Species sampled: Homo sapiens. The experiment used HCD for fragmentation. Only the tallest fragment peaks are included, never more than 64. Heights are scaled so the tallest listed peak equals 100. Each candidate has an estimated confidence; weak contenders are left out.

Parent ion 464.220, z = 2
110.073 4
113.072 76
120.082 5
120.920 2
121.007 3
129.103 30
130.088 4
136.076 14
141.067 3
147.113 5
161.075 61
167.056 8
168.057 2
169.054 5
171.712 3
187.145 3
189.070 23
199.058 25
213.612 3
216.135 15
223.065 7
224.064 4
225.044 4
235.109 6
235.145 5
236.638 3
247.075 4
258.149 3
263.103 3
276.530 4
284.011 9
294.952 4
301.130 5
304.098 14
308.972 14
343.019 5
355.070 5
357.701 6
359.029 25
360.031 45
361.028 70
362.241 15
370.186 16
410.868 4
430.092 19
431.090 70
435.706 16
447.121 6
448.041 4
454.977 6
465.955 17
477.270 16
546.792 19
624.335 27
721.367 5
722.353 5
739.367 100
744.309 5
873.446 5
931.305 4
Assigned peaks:
y1 +K: 147.113
y3 +SK: 362.241
y4 +D: 477.270
y5 +F: 624.335
y6 +D: 739.367
y6 2+: 370.186
y7 2+ +M: 435.706
b2 +GM: 189.070
b3 +D: 304.098
y1-H2O: 129.103
y1-NH3: 130.088
a2: 161.075
imm(F): 120.082
First choice: GMDFDSKK (99%)
Elemental formula: C39H62N10O14S
Theoretical neutral mass: 926.4168 Da
Explained intensity: 37%
From protein: NAD-dependent protein deacetylase sirtuin-2 (SIRT2, Q8IXJ6)
Stretches of unproven order: S6-K7